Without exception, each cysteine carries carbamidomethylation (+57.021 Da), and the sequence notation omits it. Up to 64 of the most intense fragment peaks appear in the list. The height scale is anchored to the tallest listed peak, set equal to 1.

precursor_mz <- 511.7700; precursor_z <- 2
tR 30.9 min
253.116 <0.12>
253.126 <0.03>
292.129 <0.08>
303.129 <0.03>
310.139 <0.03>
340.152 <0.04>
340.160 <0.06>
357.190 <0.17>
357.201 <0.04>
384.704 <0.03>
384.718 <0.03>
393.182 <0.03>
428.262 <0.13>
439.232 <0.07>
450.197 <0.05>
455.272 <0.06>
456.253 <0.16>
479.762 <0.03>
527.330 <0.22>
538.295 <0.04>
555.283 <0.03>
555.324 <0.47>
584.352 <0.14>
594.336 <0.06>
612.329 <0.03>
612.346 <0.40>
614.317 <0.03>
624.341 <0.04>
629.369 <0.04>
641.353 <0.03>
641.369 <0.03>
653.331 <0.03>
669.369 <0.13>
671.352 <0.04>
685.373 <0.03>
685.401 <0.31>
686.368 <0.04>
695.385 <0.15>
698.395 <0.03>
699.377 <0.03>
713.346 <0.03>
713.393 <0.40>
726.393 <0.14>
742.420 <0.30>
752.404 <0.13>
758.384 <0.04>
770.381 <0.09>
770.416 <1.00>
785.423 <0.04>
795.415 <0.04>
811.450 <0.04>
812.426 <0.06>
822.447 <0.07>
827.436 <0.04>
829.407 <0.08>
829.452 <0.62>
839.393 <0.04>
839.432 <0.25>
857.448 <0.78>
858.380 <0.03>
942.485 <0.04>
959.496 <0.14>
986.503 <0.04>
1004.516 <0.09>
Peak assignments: 770.42 b8, 857.45 b9, 829.45 a9, 555.32 b5, 612.35 b6, 713.39 b7, 685.40 a7, 742.42 a8, 839.43 b9-H2O, 527.33 a5, 357.19 b3, 456.25 b4, 695.39 b7-H2O, 584.35 a6, 428.26 a4, 752.40 b8-H2O, 253.12 y2, 292.13 y3-H2O, 822.45 y8, 439.23 b4-NH3, 594.34 b6-H2O, 340.16 b3-NH3, 450.20 y5-H2O, 538.30 b5-NH3, 357.20 b7 2+, 310.14 y3, 303.13 int GTGS
Peptide call: AERVVGTGSF - confident
Formula: C44H71N13O15 | Calculated monoisotopic mass: 1021.5193 Da | Precursor mass error: +6.0 ppm | Share of listed intensity explained: 78% | Bonds covered: 8 of 9 | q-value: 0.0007 | Measured neutral mass: 1021.525 Da | Order not fixed by the main ion series: A1-E2

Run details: Sample from Arabidopsis thaliana. Digestion was done with chymotrypsin.